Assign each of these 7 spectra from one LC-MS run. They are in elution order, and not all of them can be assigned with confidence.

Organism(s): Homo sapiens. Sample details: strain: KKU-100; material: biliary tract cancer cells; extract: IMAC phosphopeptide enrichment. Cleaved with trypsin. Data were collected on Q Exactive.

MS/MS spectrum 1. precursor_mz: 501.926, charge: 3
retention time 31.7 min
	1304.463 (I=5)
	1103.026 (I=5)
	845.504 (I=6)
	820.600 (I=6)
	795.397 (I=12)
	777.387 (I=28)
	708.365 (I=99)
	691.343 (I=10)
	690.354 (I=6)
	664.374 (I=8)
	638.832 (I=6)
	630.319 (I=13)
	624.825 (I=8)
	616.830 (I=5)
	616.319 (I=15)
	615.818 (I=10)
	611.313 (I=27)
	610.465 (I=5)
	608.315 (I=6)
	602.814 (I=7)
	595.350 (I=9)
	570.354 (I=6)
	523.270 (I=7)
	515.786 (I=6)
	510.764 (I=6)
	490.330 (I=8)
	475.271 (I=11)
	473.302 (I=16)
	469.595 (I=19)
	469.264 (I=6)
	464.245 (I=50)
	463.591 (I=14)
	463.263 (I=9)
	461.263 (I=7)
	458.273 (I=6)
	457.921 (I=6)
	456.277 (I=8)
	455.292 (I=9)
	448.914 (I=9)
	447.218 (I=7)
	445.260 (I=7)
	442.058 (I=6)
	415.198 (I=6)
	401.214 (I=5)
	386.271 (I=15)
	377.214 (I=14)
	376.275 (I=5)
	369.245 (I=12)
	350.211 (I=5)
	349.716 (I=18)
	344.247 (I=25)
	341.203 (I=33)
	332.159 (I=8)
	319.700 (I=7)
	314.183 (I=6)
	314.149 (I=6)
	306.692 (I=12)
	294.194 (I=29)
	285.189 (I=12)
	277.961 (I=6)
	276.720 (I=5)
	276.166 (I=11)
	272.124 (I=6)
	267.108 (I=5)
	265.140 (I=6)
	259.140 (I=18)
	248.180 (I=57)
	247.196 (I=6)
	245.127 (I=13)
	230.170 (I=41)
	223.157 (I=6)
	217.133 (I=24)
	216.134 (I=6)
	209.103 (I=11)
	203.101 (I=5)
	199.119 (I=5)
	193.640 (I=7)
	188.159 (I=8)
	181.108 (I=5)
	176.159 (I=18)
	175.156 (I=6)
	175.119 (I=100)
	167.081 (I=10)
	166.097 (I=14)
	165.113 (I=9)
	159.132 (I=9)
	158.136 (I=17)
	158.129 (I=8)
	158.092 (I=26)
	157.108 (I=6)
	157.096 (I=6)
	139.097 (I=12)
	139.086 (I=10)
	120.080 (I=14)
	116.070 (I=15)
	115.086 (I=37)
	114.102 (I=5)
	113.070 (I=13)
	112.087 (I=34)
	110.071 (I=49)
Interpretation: (tmt)-RSRS(ph)PFSTTR (prob. 99%)
Fragment assignments:
y1: 175.12
y2: 276.17
y3: 377.21
y4: 464.25
y5: 611.31
y6: 708.37
b1: 386.27
b1 2+: 193.64
b2: 473.30
y1-H2O: 157.11
y1-NH3: 158.09
y2-NH3: 259.14
y4-NH3: 447.22
y6-H2O: 690.35
y6-NH3: 691.34
y7-H3PO4: 777.39
y9-H3PO4 2+: 510.76
b2-H2O: 455.29
b2-NH3: 456.28
b3-NH3 2+: 306.69
b4-H3PO4 2+: 349.72
precursor-H3PO4 3+: 469.26
internal-PFS-H2O: 314.15
internal-PFS: 332.16
R-NH3 immonium: 112.09
F immonium: 120.08
whole tag: 230.17

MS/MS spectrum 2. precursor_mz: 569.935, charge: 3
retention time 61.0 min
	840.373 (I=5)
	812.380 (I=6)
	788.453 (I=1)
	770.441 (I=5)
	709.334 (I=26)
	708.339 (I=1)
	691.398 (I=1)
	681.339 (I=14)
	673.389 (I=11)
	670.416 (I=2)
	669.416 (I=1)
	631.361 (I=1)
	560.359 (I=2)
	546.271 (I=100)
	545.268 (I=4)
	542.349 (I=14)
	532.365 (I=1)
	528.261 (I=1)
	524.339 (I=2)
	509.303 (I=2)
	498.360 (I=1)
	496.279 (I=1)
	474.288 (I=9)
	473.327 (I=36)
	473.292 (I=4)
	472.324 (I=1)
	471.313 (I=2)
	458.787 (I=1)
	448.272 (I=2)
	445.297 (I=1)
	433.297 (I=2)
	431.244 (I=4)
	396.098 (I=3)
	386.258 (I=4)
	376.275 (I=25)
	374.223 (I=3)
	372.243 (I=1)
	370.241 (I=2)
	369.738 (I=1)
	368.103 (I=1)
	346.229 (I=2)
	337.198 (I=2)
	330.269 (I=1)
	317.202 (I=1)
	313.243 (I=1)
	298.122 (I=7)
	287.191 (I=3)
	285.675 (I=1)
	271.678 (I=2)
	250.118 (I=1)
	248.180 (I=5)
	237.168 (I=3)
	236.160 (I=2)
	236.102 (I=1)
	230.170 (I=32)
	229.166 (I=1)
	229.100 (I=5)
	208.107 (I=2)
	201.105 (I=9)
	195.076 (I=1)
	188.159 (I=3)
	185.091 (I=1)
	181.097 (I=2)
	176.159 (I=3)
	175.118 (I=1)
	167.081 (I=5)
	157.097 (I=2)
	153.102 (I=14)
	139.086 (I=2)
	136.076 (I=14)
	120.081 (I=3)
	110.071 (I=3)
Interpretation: (tmt)-GSGDYMPMS(ph)PK(tmt) (prob. 99%)
Fragment assignments:
y1: 376.28
y2: 473.33
y2 2+: 237.17
b1: 287.19
b2: 374.22
b3: 431.24
b4: 546.27
b5: 709.33
b6: 840.37
y3-H3PO4: 542.35
y3-H3PO4 2+: 271.68
y4-H3PO4: 673.39
y4-H3PO4 2+: 337.20
y5-H3PO4: 770.44
b4-H2O: 528.26
a2: 346.23
a5: 681.34
a6: 812.38
internal-MP-CO: 201.11
internal-MP: 229.10
internal-PMS(ph): 396.10
Y immonium: 136.08
whole tag: 230.17

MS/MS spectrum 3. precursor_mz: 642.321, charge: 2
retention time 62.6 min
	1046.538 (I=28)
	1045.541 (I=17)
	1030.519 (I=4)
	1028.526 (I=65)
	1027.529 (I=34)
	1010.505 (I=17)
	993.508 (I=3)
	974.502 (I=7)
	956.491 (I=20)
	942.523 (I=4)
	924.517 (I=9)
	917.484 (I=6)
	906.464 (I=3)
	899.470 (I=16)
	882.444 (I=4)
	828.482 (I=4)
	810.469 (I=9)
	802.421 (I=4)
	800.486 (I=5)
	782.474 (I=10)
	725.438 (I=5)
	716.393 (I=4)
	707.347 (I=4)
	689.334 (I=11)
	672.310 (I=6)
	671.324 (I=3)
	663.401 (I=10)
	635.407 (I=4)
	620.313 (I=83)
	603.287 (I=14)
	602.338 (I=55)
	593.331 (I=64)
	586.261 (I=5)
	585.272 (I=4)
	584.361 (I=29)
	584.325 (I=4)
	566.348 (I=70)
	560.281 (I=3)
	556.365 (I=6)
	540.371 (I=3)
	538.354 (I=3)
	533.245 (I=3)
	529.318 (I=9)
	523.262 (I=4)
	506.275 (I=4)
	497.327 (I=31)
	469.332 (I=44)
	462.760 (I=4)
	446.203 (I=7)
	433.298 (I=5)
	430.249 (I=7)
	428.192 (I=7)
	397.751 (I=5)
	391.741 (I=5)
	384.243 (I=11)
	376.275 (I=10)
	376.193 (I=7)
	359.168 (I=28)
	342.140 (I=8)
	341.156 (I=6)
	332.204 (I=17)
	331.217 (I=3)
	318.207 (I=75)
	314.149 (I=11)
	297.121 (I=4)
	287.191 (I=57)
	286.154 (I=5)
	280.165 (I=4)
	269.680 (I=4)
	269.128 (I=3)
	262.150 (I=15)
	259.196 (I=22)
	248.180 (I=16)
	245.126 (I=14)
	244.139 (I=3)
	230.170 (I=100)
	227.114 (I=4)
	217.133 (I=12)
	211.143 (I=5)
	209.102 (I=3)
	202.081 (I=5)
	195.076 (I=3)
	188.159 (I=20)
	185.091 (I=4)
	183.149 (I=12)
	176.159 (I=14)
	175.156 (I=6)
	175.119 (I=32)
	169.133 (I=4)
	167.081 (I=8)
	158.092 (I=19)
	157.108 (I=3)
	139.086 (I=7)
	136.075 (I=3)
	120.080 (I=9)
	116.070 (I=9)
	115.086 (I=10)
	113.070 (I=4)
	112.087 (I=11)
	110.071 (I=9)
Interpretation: (tmt)-GPLS(ph)PFNSR (prob. 99%)
Fragment assignments:
y1: 175.12
y2: 262.15
y3: 376.19
y4: 523.26
y5: 620.31
b1: 287.19
b2: 384.24
b3: 497.33
y1-H2O: 157.11
y1-NH3: 158.09
y2-H2O: 244.14
y2-NH3: 245.13
y3-NH3: 359.17
y5-NH3: 603.29
y6-H3PO4: 689.33
y7-H3PO4: 802.42
y8-H3PO4: 899.47
b4-H3PO4: 566.35
b5-H3PO4: 663.40
b6-H3PO4: 810.47
b7-H3PO4: 924.52
a1: 259.20
a3: 469.33
precursor-H3PO4 2+: 593.33
internal-PL-CO: 183.15
internal-NS: 202.08
internal-PL: 211.14
internal-PFNS: 446.20
R-NH3 immonium: 112.09
F immonium: 120.08
whole tag: 230.17

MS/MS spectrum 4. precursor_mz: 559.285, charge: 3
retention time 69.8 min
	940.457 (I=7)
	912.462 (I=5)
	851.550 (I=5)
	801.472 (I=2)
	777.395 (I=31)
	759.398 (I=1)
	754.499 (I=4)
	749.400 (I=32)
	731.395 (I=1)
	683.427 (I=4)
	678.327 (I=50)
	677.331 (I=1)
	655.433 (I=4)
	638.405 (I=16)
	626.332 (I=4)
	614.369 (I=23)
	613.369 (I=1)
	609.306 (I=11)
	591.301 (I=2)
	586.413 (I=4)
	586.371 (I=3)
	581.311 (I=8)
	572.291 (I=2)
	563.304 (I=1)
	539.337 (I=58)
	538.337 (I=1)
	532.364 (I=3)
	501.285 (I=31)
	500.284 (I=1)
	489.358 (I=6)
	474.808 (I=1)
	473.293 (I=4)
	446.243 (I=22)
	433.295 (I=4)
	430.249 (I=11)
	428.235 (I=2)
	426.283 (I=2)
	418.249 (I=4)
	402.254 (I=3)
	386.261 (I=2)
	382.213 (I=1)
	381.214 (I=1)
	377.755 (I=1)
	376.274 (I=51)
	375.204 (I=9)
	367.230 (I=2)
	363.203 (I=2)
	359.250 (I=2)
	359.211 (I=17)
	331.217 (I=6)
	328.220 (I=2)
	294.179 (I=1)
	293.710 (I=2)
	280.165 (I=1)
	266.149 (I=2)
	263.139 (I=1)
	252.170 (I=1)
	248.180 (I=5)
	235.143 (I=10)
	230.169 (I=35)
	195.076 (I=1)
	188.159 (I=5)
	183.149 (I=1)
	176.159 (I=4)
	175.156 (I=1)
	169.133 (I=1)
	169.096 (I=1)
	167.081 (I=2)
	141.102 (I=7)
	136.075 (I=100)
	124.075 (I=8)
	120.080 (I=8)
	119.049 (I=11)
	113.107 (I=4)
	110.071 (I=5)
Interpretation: (tmt)-ESYS(ph)VYVYK(tmt) (prob. 99%)
Fragment assignments:
y1: 376.27
y2: 539.34
y3: 638.41
y4: 801.47
b1: 359.21
b2: 446.24
b3: 609.31
y1-NH3: 359.25
b2-H2O: 428.24
b3-H2O: 591.30
b4-H3PO4: 678.33
b5-H3PO4: 777.40
b6-H3PO4: 940.46
a1: 331.22
a2: 418.25
a3: 581.31
internal-VY-CO: 235.14
internal-VY: 263.14
Y immonium: 136.08
whole tag: 230.17

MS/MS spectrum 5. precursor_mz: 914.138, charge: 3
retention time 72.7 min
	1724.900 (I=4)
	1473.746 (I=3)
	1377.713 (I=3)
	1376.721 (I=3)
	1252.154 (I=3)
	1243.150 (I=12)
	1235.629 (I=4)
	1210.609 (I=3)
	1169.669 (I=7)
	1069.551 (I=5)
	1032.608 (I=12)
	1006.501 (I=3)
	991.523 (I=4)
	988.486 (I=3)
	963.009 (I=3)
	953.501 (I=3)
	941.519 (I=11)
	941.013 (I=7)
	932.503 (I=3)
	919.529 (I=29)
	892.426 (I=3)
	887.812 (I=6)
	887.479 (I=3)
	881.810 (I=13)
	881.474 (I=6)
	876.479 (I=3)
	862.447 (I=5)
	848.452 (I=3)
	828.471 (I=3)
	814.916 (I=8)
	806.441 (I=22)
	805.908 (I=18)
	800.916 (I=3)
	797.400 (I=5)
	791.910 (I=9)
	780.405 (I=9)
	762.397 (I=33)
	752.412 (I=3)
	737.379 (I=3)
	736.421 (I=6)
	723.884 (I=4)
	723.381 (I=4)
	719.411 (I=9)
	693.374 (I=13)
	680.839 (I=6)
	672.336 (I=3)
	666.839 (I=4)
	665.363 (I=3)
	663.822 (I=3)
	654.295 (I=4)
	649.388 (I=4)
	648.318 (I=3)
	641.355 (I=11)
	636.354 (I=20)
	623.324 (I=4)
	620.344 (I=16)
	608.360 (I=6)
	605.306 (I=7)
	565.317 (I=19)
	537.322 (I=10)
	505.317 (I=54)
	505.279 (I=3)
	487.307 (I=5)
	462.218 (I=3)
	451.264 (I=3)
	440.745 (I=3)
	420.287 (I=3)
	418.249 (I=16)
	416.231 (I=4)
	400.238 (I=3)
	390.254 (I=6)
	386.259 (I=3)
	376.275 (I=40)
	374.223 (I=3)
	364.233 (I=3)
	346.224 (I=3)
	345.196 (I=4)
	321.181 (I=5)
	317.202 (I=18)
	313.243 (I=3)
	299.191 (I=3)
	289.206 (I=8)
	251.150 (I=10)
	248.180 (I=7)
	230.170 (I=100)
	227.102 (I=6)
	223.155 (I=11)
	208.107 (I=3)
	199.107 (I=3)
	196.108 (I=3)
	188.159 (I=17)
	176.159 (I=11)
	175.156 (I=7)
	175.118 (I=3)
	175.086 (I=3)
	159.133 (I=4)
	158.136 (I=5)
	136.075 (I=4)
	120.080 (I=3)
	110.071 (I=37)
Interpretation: (tmt)-STFAGS(ph)PERESIHILSVDEK(tmt) (prob. 55%) / (tmt)-STFAGSPERES(ph)IHILSVDEK(tmt) (prob. 45%)
Fragment assignments (first sequence):
y1: 376.28
y2: 505.32
y3: 620.34
y4: 719.41
y5: 806.44
y6: 919.53
y7: 1032.61
y8: 1169.67
y14 2+: 941.01
b1: 317.20
b2: 418.25
b3: 565.32
b4: 636.35
b5: 693.37
y2-H2O: 487.31
y6-H2O 2+: 451.26
y14-NH3 2+: 932.50
b2-H2O: 400.24
b6-H3PO4: 762.40
b8-H3PO4: 988.49
b11-H3PO4 2+: 680.84
b12-H3PO4: 1473.75
b12-H3PO4 2+: 737.38
b13-H3PO4 2+: 805.91
b14-H3PO4 2+: 862.45
b18-H3PO4 2+: 1069.55
a1: 289.21
a2: 390.25
a3: 537.32
a4: 608.36
precursor-H3PO4 3+: 881.47
internal-PE-CO: 199.11
internal-IH-CO: 223.16
internal-PE: 227.10
internal-IH: 251.15
internal-IHI: 364.23
H immonium: 110.07
F immonium: 120.08
whole tag: 230.17
precursor-H3PO4 3+ M+1: 881.81
y14 2+ M+1: 941.52

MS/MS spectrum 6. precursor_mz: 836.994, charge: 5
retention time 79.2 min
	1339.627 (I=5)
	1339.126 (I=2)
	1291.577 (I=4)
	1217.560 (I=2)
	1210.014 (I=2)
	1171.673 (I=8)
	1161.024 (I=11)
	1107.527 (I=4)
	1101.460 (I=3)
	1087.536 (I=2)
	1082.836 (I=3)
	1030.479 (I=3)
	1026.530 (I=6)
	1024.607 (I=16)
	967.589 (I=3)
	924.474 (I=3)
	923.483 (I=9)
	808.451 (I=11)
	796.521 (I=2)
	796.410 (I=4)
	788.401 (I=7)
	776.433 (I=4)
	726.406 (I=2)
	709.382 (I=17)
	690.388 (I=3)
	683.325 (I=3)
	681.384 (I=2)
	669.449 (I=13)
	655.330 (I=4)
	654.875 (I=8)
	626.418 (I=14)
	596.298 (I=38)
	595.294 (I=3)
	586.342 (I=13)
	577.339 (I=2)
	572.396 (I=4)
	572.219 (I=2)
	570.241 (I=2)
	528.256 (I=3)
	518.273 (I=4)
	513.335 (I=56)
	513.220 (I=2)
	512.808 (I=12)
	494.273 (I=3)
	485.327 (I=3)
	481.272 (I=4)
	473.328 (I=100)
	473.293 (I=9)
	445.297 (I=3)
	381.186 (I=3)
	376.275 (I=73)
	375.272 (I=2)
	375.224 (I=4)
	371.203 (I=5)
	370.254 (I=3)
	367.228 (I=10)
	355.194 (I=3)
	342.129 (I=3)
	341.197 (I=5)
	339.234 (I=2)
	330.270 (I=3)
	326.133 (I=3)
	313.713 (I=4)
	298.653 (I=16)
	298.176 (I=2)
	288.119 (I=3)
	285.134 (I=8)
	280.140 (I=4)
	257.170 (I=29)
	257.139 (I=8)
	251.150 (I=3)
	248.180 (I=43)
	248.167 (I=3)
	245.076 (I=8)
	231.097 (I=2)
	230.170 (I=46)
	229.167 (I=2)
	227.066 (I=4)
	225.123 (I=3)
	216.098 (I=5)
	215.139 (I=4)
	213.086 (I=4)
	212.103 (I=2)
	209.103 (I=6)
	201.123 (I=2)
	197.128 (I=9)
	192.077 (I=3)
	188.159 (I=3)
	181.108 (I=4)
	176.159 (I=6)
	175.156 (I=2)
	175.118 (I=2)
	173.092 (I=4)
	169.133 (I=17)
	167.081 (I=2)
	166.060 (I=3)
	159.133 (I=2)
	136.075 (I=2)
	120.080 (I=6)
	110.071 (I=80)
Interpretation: (tmt)-HNDIVDS(ph)DSDAEDRGTLS(ph)AELTAAHFGGGGGLLHK(tmt) (prob. 25%) / (tmt)-HNDIVDS(ph)DS(ph)DAEDRGTLSAELTAAHFGGGGGLLHK(tmt) (prob. 25%) / (tmt)-HNDIVDS(ph)DSDAEDRGT(ph)LSAELTAAHFGGGGGLLHK(tmt) (prob. 20%) / (tmt)-HNDIVDSDS(ph)DAEDRGTLS(ph)AELTAAHFGGGGGLLHK(tmt) (prob. 10%) / something else (prob. 20%)
Fragment assignments (first sequence):
y1: 376.28
y2: 513.34
y2 2+: 257.17
y3: 626.42
y3 2+: 313.71
y4 2+: 370.25
y5: 796.52
y8: 967.59
y9: 1024.61
y9 2+: 512.81
y10: 1171.67
y10 2+: 586.34
y11 2+: 654.88
y12 2+: 690.39
y14 2+: 776.43
b1: 367.23
b2: 481.27
b3: 596.30
b3 2+: 298.65
b4: 709.38
b4 2+: 355.19
b5: 808.45
b6: 923.48
b8-H3PO4: 1107.53
b20-H3PO4 2+: 1210.01
a1: 339.23
a4: 681.38
internal-TA: 173.09
internal-AH-CO: 181.11
internal-TL-H2O: 197.13
internal-AH: 209.10
internal-TL: 215.14
internal-ED-H2O: 227.07
internal-ED: 245.08
internal-LH: 251.15
internal-HF-CO: 257.14
internal-AAH: 280.14
internal-HF: 285.13
internal-TAAH: 381.19
H immonium: 110.07
F immonium: 120.08
whole tag: 230.17

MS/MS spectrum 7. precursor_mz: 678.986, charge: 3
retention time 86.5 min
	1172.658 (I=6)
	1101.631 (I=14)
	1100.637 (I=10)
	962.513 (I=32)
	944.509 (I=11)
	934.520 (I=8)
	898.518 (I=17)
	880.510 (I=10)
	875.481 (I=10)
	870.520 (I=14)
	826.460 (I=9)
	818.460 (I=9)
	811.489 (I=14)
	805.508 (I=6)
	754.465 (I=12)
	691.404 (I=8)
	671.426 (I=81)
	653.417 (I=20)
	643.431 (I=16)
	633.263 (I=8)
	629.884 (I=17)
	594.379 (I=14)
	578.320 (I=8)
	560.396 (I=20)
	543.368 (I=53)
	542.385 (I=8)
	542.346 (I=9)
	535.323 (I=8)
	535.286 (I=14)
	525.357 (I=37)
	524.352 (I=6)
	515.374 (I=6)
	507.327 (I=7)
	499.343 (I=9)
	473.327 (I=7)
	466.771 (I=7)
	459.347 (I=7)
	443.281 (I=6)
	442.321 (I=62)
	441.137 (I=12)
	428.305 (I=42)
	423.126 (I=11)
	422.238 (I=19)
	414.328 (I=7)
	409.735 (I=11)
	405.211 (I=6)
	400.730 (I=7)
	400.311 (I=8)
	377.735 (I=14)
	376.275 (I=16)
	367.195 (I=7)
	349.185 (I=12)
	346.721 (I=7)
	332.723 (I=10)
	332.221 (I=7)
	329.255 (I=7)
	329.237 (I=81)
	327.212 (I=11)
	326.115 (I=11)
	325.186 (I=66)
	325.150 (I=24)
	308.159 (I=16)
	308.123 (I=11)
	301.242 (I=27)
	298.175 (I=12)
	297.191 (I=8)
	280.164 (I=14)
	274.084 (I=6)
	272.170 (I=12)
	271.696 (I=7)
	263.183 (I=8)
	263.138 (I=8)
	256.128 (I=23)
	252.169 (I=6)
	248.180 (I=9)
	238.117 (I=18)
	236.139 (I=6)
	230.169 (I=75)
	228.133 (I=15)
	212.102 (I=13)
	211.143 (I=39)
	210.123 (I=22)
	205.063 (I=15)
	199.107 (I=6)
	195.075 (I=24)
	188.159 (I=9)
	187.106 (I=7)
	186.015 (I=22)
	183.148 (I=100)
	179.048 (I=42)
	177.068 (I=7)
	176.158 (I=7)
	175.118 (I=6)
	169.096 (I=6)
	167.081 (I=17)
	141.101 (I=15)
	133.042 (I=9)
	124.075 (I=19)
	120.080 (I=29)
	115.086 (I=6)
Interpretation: (tmt)-VLTQM(ox)GSPLNPIS(ph)SVS(ph) (prob. 35%) / (tmt)-VLTQM(ox)GSPLNPIS(ph)S(ph)VS (prob. 30%) / (tmt)-VLTQM(ox)GSPLNPISS(ph)VS(ph) (prob. 30%)
Fragment assignments (first sequence):
y1: 186.02
b1: 329.24
b2: 442.32
b3: 543.37
b4: 671.43
b5: 818.46
b6: 875.48
b7: 962.51
b9: 1172.66
y2-H3PO4: 187.11
y4-H3PO4: 441.14
b3-H2O: 525.36
b4-H2O: 653.42
b5-CH4SO: 754.47
b6-CH4SO: 811.49
b7-CH4SO: 898.52
b7-H2O: 944.51
a1: 301.24
a2: 414.33
a3: 515.37
a4: 643.43
a7: 934.52
internal-SPL-H2O: 280.16
internal-SPL: 298.18
internal-PLN: 325.19
internal-PLNP: 422.24
internal-PLNPI: 535.32
whole tag: 230.17